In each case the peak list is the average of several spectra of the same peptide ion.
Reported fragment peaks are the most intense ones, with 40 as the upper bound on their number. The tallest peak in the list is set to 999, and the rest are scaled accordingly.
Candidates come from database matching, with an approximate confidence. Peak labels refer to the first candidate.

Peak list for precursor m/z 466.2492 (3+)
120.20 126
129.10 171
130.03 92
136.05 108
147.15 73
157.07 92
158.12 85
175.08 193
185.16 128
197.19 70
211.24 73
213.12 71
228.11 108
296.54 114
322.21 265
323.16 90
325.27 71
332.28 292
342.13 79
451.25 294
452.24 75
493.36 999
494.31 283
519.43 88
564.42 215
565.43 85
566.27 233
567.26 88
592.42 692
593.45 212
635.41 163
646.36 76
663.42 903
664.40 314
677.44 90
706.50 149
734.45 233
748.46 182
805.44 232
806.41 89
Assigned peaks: y1+ +R 175.08; y2+ +F 322.21; y3+ +E 451.25; y4+ +D 566.27; y7+ +AAP 805.44; b2+ +RA 228.11; b3+ +P 325.27; b5+ +PA 493.36; b6+ +V 592.42; y1-H2O+ 157.07; b2-NH3+ 211.24; a1+ 129.10; b7++ or y5++ 332.28; y5+ or b7+ 663.42; b8+ or y6+ 734.45; imm. F 120.20; y3+ iso1 452.24; b5+ iso1 494.31; y4+ iso1 567.26; b6+ iso1 593.45; y7+ iso1 806.41
Rank 1: RAPPAVAAPDEFR
Chance of being right: 99%
Mods: none | Elemental formula: C62H97N19O18 | Explained intensity: 72% | Order taken from the database: R1-A2, P4-A5, A7-P9

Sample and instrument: Species of origin: Zea mays. Frag. method: HCD. Expect fragment mass errors of up to 0.5 m/z.